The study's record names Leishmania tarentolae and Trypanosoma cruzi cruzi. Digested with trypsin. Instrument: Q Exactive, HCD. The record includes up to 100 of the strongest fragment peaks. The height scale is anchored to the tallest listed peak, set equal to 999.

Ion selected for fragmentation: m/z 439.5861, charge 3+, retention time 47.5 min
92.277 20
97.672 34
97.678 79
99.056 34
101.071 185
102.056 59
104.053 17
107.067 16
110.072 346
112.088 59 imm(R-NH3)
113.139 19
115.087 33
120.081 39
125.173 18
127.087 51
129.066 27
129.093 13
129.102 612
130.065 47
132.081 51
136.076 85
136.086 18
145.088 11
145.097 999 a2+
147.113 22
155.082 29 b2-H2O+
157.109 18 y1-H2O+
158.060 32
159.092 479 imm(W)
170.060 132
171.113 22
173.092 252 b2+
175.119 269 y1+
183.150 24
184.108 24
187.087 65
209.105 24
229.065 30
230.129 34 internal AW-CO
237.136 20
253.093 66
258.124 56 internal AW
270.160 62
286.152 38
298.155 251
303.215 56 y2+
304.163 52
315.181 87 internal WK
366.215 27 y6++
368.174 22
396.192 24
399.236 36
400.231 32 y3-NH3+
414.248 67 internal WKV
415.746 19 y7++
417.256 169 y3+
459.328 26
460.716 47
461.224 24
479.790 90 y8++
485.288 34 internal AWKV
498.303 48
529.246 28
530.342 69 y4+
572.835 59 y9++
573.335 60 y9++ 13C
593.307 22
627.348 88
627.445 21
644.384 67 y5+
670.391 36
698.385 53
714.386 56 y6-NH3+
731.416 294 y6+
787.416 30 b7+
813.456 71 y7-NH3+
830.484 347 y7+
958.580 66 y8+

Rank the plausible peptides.
TAWKVSNLNKR
How sure: 0.99